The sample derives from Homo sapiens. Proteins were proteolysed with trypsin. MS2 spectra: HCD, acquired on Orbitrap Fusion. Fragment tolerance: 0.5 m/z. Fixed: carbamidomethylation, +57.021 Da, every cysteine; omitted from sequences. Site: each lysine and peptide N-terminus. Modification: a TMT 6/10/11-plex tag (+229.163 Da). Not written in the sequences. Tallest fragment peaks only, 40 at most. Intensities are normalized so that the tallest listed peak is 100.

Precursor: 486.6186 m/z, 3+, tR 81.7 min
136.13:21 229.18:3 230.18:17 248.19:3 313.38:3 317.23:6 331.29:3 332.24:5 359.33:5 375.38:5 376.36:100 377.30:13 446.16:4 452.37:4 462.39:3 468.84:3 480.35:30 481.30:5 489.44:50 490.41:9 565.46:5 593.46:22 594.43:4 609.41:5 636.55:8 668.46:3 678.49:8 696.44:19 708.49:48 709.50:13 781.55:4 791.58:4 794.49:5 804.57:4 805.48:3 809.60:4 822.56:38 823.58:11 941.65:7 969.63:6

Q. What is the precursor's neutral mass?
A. Mass (neutral) 1456.834 Da, computed as (m/z − 1.00728) × 3.

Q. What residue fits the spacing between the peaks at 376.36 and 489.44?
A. Spacing 113.08 -> leucine or isoleucine (L/I), residue mass 113.08.

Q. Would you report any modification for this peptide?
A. No reportable modification.

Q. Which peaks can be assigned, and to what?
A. 136.13 immonium Y, 317.23 b1, 359.33 y1-NH3, 376.36 y1, 377.30 y1 13C, 452.37 a2, 462.39 b2-H2O, 480.35 b2, 481.30 b2 13C, 489.44 y2, 490.41 y2 13C, 565.46 a3, 593.46 b3, 594.43 b3 13C, 636.55 y3, 708.49 b4, 709.50 b4 13C, 804.57 b5-H2O, 822.56 b5, 823.58 b5 13C, 969.63 b6

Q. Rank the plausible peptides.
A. SYLDNFIK - high

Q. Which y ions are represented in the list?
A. y1, y2 and y3.

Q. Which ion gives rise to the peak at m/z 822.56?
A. The m/z 822.56 peak is b5, meaning the first 5 residues (SYLDN), charge 1+.

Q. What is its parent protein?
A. Serine/threonine-protein kinase PAK 4 (PAK4, O96013), residues 319 to 326.

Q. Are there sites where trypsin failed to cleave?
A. No missed sites.